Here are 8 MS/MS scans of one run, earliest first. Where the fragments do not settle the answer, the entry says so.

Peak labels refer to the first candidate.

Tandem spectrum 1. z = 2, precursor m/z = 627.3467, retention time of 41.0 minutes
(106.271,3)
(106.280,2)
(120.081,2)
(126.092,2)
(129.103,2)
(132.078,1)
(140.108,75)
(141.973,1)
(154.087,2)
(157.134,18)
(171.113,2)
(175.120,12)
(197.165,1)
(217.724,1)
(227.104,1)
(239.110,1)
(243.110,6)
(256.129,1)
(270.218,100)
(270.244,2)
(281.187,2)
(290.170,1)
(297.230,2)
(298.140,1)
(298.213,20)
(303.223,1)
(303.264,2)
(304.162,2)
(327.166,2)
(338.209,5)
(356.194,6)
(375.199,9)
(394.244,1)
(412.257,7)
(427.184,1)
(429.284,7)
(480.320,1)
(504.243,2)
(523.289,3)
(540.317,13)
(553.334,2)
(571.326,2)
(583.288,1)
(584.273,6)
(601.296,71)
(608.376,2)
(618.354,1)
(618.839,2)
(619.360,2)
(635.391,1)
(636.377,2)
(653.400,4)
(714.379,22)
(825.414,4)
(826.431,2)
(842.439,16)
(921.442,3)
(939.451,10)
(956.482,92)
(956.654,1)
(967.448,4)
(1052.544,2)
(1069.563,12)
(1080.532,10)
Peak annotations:
y1	175.12
y2	304.16
y3	375.20
y4	504.24
y5	601.30
y6	714.38
y7	842.44
y8	956.48
y9	1069.56
b2	298.21
b3	412.26
b4	540.32
b5	653.40
y5-H2O	583.29
y5-NH3	584.27
y7-NH3	825.41
y8-NH3	939.45
y9-NH3	1052.54
b2-NH3	281.19
b3-H2O	394.24
b4-NH3	523.29
b5-H2O	635.39
b5-NH3	636.38
a1	157.13
a2	270.22
precursor-NH3 2+	618.84
int PE	227.10
int NQ	243.11
int PEA	298.14
int INQ	356.19
int PEAE	427.18
Putative peptide: K(prop)INQLPEAER
ID confidence: fairly high, 85%
Lower-ranked matches: nothing close
Precursor mass error: +1.0 ppm
Protein's organism: Homo sapiens
Order taken from the database: none

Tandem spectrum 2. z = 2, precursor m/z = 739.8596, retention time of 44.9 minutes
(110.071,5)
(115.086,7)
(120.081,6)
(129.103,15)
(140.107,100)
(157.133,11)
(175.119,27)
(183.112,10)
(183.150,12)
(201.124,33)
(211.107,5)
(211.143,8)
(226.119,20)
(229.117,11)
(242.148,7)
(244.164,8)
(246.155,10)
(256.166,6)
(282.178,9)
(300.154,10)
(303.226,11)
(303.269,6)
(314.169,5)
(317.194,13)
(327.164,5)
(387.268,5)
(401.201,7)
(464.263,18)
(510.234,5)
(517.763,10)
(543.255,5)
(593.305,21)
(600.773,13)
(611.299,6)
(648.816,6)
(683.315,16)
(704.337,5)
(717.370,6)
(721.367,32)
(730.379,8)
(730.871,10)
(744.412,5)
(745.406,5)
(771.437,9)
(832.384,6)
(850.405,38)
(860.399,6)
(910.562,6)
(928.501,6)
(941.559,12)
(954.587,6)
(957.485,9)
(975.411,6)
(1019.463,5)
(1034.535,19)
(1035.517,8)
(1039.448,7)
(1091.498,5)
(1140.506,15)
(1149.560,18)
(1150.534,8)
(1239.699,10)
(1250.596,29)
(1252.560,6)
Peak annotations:
y1	175.12
y2	246.16
y3	317.19
y4	464.26
y5	593.31
y6	721.37
y7	850.41
y8	1034.54
y8 2+	517.76
y9	1149.56
y10	1250.60
b2	229.12
y6-NH3	704.34
y7-H2O	832.38
b2-H2O	211.11
b5-H2O	611.30
a2	201.12
int TDK(prop)	401.20
F immonium	120.08
Putative peptide: EVTDK(prop)EQEFAAR
ID confidence: fairly high, 90%
Lower-ranked matches: nothing close
Precursor mass error: -0.2 ppm
Protein's organism: Homo sapiens
Order taken from the database: E1-V2

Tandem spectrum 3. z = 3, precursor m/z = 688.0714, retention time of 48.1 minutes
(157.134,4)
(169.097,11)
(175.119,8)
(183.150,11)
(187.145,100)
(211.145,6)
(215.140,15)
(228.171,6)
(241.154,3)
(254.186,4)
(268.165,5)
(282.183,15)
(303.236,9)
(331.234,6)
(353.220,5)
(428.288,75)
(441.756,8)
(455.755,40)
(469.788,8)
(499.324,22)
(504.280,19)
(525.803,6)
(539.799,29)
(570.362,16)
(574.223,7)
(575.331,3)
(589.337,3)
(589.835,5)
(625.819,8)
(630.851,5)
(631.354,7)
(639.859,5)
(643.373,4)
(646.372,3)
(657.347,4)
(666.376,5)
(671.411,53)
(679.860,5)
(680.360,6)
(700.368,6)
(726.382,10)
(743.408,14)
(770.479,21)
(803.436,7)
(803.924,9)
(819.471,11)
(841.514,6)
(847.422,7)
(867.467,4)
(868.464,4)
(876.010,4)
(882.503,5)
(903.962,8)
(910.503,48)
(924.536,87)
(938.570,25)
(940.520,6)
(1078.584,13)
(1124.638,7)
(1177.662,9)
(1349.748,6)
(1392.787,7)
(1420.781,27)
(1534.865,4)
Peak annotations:
y2	331.23
y3	428.29
y4	499.32
y5	570.36
y6	671.41
y7	770.48
y8	841.51
y9	938.57
y9 2+	469.79
y14 2+	819.47
y15 2+	876.01
y16 2+	924.54
b2	215.14
b8	940.52
b9	1124.64
a2	187.15
int PA	169.10
int IP-CO	183.15
int IP	211.15
int K(prop)P-CO	254.19
int PAV	268.17
int K(prop)P	282.18
int K(prop)PA	353.22
int PITREE	726.38
Putative peptide: TIPITREEK(prop)PAVTAAPK(prop)K
ID confidence: medium, 80%
Lower-ranked matches: TIPITREEK(prop)PAVTAAPKK(prop) (very low, 10%)
Same sequence; the site is what is uncertain.
Protein's organism: Homo sapiens

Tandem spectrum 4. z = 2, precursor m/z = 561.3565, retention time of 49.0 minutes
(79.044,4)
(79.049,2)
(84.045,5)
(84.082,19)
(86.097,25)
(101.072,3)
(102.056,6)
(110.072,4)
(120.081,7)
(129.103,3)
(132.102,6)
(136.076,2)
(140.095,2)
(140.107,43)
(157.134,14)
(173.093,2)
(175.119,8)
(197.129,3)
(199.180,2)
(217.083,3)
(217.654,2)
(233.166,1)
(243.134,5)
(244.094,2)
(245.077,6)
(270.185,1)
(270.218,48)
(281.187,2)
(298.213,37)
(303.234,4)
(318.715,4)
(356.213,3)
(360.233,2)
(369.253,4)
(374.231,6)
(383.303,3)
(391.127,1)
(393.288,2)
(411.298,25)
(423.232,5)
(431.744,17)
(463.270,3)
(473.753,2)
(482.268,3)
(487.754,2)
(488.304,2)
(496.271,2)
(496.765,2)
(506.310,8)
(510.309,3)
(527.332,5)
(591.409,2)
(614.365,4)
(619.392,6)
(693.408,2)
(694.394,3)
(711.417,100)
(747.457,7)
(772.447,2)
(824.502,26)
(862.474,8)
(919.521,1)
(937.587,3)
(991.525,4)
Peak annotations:
y1	175.12
y4	527.33
y5	614.37
y6	711.42
y6 2+	356.21
y7	824.50
y8	937.59
b2	298.21
b3	411.30
y4-NH3	510.31
y6-H2O	693.41
y6-NH3	694.39
b2-NH3	281.19
b3-H2O	393.29
a1	157.13
a2	270.22
a3	383.30
L/I immonium	86.10
Putative peptide: K(prop)LIPSPK(prop)AR
ID confidence: fairly high, 90%
Lower-ranked matches: nothing close
Precursor mass error: +1.4 ppm
Protein's organism: Homo sapiens
Order taken from the database: P6-A8

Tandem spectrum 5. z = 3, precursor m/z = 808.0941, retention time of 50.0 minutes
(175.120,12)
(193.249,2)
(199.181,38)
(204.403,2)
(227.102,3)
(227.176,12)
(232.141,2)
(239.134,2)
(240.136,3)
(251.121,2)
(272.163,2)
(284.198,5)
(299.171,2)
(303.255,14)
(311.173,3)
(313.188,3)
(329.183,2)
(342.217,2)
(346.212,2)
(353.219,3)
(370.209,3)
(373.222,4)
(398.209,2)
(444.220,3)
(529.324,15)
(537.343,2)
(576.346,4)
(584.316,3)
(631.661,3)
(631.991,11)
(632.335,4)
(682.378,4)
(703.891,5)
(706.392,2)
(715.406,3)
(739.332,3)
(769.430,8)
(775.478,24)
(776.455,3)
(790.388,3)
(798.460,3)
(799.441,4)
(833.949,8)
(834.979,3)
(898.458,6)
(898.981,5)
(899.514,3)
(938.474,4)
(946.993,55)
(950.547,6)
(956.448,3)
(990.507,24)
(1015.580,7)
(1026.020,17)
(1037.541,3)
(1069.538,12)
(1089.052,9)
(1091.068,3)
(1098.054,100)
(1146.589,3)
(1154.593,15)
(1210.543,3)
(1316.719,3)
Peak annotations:
y1	175.12
y3	373.22
y4	529.32
y9 2+	576.35
y12 2+	769.43
y13 2+	833.95
y14 2+	898.46
y16 2+	990.51
y17 2+	1026.02
y18 2+	1069.54
y19 2+	1098.05
y20 2+	1154.59
b2	227.18
b3	284.20
b17 2+	946.99
y6-H2O 2+	370.21
y8-NH3	950.55
y19-H2O 2+	1089.05
b4-H2O	353.22
b17-NH3 2+	938.47
a2	199.18
int PE	227.10
int LGSA	329.18
Putative peptide: ILGSASPEEEQEK(prop)PILDRPTR at M+1
ID confidence: fairly high, 90%
Lower-ranked matches: nothing close
Protein's organism: Homo sapiens
Order taken from the database: S6-P7, E10-E12, K13-D17, P19-T20

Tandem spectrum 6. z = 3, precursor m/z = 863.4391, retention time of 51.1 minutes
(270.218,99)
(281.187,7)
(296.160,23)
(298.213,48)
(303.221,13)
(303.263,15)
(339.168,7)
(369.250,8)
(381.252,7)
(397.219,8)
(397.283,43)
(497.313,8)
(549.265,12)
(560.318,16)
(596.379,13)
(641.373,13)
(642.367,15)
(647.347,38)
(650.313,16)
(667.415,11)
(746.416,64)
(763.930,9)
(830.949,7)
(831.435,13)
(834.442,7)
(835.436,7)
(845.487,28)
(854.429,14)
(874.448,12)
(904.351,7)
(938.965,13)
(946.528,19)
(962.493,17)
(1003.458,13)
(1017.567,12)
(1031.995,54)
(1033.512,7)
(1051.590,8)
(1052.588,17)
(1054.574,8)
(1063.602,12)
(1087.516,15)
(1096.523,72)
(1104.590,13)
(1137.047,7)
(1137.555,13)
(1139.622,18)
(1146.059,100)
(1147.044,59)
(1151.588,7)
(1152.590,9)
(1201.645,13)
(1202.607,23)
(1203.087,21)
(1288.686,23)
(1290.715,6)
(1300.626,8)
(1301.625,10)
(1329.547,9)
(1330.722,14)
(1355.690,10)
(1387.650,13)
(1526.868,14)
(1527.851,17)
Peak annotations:
y5	560.32
y6	647.35
y7	746.42
y8	845.49
y9	946.53
y10	1017.57
y11	1104.59
y12	1201.65
y13	1288.69
y17 2+	874.45
y18 2+	938.97
y20 2+	1032.00
y21 2+	1096.52
y22 2+	1146.06
y23 2+	1202.61
b2	298.21
b3	397.28
b11	1300.63
b12	1387.65
y21-H2O 2+	1087.52
y22-H2O 2+	1137.05
y22-NH3 2+	1137.56
b2-NH3	281.19
b18-H2O 2+	962.49
a2	270.22
b11 M+1	1301.63
Putative peptide: K(prop)LVEGEEGRMDSPSATVVSAVQSR
ID confidence: fairly high, 85%
Lower-ranked matches: nothing close
Precursor mass error: +1.7 ppm
Protein's organism: Homo sapiens
Order taken from the database: G5-E6, G8-D11, A20-R24

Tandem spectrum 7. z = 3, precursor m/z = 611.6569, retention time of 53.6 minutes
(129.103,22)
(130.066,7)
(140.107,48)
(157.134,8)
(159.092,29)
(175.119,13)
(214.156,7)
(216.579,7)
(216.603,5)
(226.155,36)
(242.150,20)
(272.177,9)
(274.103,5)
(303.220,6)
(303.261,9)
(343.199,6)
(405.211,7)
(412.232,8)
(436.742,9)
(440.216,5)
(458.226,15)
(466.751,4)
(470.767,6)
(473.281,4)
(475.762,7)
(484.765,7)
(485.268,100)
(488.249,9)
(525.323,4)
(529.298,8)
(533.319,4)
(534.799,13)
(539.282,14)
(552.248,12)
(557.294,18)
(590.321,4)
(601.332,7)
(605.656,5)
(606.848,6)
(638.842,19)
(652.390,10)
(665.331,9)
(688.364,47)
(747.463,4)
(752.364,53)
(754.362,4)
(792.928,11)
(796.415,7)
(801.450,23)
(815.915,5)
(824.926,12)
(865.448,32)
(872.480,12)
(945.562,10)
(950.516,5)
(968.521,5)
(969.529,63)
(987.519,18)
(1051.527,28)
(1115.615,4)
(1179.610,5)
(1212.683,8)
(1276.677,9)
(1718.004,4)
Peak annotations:
y1	175.12
y3	405.21
y4	552.25
y5	665.33
y6	752.36
y7	865.45
y8	1051.53
y9 2+	590.32
y10	1276.68
y10 2+	638.84
y13 2+	796.42
y14 2+	824.93
b2	242.15
b3	343.20
b4	458.23
b5	557.29
b8	968.52
b8 2+	484.77
y4-CH4SO	488.25
y5-CH4SO	601.33
y6-CH4SO	688.36
y7-CH4SO	801.45
y10-CH4SO	1212.68
y14-CH4SO 2+	792.93
y14-H2O 2+	815.92
b4-H2O	440.22
b5-H2O	539.28
b8-H2O	950.52
b8-H2O 2+	475.76
a1	157.13
a2	214.16
a5	529.30
precursor-H2O 3+	605.66
int PK	226.16
int GTD	274.10
int PKWI	525.32
W immonium	159.09
Putative peptide: K(prop)GTDVPKWISIM(ox)TER
ID confidence: medium, 65%
Lower-ranked matches: (prop)-KGTDVPKWISIM(ox)TER (very low, 20%)
Same sequence; the site is what is uncertain.

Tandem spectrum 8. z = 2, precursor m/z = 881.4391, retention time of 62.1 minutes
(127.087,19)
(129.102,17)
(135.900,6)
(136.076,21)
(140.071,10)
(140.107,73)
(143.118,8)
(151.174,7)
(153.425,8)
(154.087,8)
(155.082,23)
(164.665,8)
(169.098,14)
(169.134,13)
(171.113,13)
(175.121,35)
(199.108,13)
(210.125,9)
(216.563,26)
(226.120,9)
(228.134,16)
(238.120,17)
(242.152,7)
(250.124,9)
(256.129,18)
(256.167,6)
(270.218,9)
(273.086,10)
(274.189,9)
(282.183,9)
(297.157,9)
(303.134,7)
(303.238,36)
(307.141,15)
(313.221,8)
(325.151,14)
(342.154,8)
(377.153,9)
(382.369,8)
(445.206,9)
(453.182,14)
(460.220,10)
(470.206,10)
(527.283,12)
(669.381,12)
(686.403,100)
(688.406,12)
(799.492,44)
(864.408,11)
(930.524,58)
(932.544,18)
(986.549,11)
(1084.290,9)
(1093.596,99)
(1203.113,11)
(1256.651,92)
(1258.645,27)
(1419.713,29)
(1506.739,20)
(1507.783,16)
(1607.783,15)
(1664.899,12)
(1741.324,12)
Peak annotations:
y1	175.12
y2	274.19
y5	686.40
y6	799.49
y7	930.52
y8	1093.60
y9	1256.65
y10	1419.71
y11	1506.74
y12	1607.78
b2	155.08
b3	256.13
y5-NH3	669.38
b3-H2O	238.12
b4-H2O	325.15
a2	127.09
a3	228.13
int PT-CO	171.11
int PT	199.11
Y immonium	136.08
Putative peptide: GPTSYYYMLPMK(prop)VR
ID confidence: fairly high, 90%
Lower-ranked matches: nothing close
Precursor mass error: +0.4 ppm
Protein's organism: Homo sapiens
Order taken from the database: G1-P2, P10-K12

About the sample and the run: Organism(s): Homo sapiens. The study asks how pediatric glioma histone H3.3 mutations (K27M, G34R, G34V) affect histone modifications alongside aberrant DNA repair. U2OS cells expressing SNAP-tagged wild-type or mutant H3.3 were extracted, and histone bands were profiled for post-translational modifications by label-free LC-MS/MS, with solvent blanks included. Digestion of the proteins employed trypsin. Acquisition details: instrument Q Exactive HF, fragmentation HCD.